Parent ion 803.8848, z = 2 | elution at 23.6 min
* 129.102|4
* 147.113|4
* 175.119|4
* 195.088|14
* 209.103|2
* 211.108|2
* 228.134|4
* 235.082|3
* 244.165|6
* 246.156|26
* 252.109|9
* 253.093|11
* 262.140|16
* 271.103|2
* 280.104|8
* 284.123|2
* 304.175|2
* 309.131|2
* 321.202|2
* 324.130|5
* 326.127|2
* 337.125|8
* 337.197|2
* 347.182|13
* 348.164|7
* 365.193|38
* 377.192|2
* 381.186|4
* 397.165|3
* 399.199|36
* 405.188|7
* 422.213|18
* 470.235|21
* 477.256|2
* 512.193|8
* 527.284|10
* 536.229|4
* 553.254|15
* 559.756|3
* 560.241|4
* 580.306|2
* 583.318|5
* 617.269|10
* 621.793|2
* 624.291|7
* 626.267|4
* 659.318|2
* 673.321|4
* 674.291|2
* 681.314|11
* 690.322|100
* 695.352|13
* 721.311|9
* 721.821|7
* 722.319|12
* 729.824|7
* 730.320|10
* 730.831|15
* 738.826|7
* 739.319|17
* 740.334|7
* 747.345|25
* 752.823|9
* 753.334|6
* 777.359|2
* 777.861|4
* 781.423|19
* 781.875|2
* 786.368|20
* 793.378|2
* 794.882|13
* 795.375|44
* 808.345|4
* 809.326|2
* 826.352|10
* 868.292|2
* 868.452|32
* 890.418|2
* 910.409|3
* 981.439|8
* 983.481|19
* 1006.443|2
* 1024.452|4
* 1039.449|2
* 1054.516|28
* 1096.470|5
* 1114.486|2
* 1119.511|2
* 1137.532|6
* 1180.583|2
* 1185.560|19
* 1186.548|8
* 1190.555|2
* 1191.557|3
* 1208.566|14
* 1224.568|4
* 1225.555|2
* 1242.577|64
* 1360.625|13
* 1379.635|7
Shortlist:
* INHGMSDAPTLAHDK	99%
Modifications: none
Formula: C67H107N21O23S
Matched intensity: 67%
Protein: Tetratricopeptide repeat protein (F7D13_05225, A0ABX6ENP2)
Annotated peaks:
* 129.102 = y1-H2O+
* 147.113 = y1+
* 195.088 = internal HG
* 209.103 = internal AH
* 211.108 = b2-NH3+
* 228.134 = b2+
* 252.109 = internal NH
* 253.093 = internal HD
* 262.140 = y2+
* 284.123 = internal DAP
* 309.131 = internal NHG
* 324.130 = internal AHD
* 326.127 = internal HGM
* 337.197 = a3+
* 347.182 = b3-H2O+
* 348.164 = b3-NH3+
* 365.193 = b3+
* 381.186 = y3-H2O+
* 399.199 = y3+
* 405.188 = b4-NH3+
* 422.213 = b4+
* 470.235 = y4+
* 536.229 = b5-NH3+
* 553.254 = b5+
* 583.318 = y5+
* 621.793 = y12++
* 673.321 = b13++
* 681.314 = y13-H2O++
* 690.322 = y13++
* 721.821 = b14-H2O++
* 722.319 = b14-NH3++
* 730.831 = b14++
* 738.826 = y14-NH3++
* 747.345 = y14++
* 781.423 = y7+
* 794.882 = precursor-H2O++
* 795.375 = precursor-NH3++
* 808.345 = b8-H2O+
* 809.326 = b8-NH3+
* 826.352 = b8+
* 1006.443 = b10-H2O+
* 1024.452 = b10+
* 1054.516 = y10+
* 1137.532 = b11+
* 1180.583 = a12+
* 1185.560 = y11+
* 1190.555 = b12-H2O+
* 1208.566 = b12+
* 1224.568 = y12-H2O+
* 1225.555 = y12-NH3+
* 1242.577 = y12+
* 1379.635 = y13+

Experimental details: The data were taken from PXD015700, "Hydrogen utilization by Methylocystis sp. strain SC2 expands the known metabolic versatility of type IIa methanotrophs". The sample comes from Methylocystis hydrogenophila. Sample details: strain: SC2; material: cells. Digestion enzyme: trypsin. MS used: Q Exactive.